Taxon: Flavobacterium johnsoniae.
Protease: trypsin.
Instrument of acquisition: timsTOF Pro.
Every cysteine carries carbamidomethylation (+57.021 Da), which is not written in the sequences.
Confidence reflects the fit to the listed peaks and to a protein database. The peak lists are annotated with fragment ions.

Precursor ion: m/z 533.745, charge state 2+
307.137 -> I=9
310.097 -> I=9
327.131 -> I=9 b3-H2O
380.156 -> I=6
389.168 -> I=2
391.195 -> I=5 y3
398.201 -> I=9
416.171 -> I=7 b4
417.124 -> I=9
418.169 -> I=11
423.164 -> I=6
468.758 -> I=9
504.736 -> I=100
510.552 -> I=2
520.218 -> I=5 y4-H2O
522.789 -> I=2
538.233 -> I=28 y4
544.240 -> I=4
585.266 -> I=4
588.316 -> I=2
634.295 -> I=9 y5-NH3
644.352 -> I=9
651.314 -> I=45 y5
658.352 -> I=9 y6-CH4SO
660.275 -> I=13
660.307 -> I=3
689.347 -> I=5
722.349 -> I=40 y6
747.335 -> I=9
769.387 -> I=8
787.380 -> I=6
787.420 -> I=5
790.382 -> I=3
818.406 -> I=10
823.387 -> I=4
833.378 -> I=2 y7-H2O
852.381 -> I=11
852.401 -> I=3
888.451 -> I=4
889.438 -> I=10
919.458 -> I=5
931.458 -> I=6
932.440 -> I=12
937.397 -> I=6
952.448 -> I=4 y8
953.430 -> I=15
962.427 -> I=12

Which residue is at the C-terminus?
Arginine, R.

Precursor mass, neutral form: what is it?
1065.475 Da, from (m/z − 1.00728) × 2.

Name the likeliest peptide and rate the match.
NTEAIM[+15.9949]TDR
How sure: very high
Other candidates: n/a

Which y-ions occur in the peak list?
y3, y4, y5, y6 and y8.